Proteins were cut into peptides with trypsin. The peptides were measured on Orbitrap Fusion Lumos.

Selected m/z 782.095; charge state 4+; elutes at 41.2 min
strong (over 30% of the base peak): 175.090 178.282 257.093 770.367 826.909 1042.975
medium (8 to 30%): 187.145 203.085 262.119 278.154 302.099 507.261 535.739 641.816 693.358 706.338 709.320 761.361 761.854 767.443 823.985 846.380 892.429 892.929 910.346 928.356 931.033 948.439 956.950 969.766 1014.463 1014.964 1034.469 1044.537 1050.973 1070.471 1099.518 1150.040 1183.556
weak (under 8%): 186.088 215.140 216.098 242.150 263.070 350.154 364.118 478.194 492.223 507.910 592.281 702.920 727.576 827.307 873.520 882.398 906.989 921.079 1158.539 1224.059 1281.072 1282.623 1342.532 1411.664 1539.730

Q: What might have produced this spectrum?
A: AMFNTDM[Oxidation]TIGDEMLQEVLSHHSDTQMK
Assignment confidence: 99%

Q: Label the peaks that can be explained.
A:
175.090,a2
187.145,int TI-CO
203.085,b2
215.140,int TI
216.098,int NT
242.150,int LQ
262.119,int FN
263.070,int DM[Oxidation]
278.154,y2
302.099,int GDE
350.154,b3
364.118,int TDM[Oxidation]
478.194,int FNTD
492.223,y8 2+
507.261,y4
535.739,y9 2+
592.281,y10 2+
641.816,y11 2+
706.338,y12 2+
709.320,y6
761.361,y13-H2O 2+
761.854,y13-NH3 2+
770.367,y13 2+
826.909,y14 2+
827.307,b7
846.380,y7
892.429,y15 2+
892.929,y15 2+ isotope
910.346,b8-H2O
928.356,b8
948.439,y16-NH3 2+
956.950,y16 2+
1014.463,y17 2+
1014.964,y17 2+ isotope
1034.469,y18-NH3 2+
1042.975,y18 2+
1070.471,y9
1099.518,y19 2+
1150.040,y20 2+
1183.556,y10
1281.072,y22 2+
1282.623,y11
1342.532,b12
1411.664,y12
1539.730,y13

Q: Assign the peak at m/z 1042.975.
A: Identity of m/z 1042.975: y18 2+ - the last 18 residues (GDEMLQEVLSHHSDTQMK), charge 2+.

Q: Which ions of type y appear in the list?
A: y2, y4, y6, y7, y8, y9, y10, y11, y12, y13, y14, y15, y16, y17, y18, y19, y20 and y22.